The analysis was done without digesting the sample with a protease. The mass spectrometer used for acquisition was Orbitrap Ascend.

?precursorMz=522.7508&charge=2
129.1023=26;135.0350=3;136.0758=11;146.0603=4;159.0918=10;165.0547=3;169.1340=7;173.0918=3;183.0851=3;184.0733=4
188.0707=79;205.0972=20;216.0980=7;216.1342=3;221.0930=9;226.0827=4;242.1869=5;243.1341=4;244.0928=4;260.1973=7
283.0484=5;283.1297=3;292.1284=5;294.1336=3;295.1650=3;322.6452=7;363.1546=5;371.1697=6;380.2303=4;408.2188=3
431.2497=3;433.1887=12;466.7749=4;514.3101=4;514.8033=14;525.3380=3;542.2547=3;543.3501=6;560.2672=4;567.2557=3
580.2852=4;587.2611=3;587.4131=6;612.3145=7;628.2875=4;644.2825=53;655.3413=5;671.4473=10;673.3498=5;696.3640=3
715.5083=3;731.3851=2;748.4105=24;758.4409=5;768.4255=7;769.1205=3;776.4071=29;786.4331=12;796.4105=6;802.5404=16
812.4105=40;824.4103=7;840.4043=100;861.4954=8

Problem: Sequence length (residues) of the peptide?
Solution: 9 residues long.

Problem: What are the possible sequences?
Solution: {"REM(+15.99)PGGPVW": "98%"}

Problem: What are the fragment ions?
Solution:
b8: 840.4043
b6: 644.2825
a8: 812.4105
b8-CH4SO: 776.4071
y1: 205.0972
b3: 433.1887
imm(W): 159.0918
b6^2+: 322.6452
y6: 612.3145
b7^2+: 371.1697
b6-CH4SO: 580.2852
b5: 587.2611
b5^2+: 294.1336
Probable co-eluting peptide: NESKTILKL (2+), giving b2 244.0928, y2 260.1973, b5 560.2672, y5 587.4131, b6 673.3498, y6 715.5083, b7 786.4331, y7 802.5404